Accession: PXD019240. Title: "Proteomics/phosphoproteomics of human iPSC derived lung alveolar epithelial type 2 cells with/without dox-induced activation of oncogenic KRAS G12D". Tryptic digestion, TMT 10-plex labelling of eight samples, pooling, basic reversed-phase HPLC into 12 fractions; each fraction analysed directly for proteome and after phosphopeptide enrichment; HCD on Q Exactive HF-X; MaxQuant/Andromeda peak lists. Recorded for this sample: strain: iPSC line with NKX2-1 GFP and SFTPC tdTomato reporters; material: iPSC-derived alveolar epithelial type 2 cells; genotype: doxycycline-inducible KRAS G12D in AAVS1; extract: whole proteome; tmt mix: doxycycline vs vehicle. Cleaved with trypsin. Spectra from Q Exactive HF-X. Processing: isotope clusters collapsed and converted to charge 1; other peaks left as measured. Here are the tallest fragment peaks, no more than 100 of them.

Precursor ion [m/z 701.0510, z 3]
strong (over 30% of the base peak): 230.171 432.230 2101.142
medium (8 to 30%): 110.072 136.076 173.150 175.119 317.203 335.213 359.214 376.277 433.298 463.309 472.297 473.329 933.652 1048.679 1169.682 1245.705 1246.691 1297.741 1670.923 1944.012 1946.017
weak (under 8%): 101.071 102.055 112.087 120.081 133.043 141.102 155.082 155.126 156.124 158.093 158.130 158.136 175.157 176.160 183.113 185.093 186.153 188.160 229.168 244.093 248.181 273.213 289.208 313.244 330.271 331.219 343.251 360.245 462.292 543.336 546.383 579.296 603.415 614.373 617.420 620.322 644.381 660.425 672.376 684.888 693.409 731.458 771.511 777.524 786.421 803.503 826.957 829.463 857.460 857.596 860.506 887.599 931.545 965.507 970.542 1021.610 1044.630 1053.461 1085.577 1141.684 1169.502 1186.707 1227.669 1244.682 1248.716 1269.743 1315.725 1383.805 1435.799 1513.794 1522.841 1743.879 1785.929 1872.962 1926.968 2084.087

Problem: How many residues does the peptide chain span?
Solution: The peptide is 13 residues long.

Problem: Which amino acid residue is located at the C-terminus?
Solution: K, that is, lysine.

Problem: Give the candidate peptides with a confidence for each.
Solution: {"[TMT6plex]-SN[Deamidated]FSNSADDIK[TMT6plex]SK[TMT6plex]": "99%"}

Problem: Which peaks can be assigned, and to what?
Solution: immonium F (120.08) | tag ion (230.17) | a1 (289.21) | b1 (317.20) | y1 (376.28) | b2 (432.23) | y2 (463.31) | b3 (579.30) | y11-17(2+) (826.96) | y4 (933.65) | y5 (1048.68) | y10 (1522.84) | precursor (2101.14)

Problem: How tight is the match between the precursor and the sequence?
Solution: Error in ppm: +0.2 (calculated m/z 701.0509).

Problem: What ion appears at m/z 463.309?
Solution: The ion y2 accounts for m/z 463.309: the last 2 residues (SK), charge 1+.

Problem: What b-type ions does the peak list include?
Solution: b1, b2 and b3.

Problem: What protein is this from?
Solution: Chromobox protein homolog 5 (CBX5, P45973), residues 92 to 104.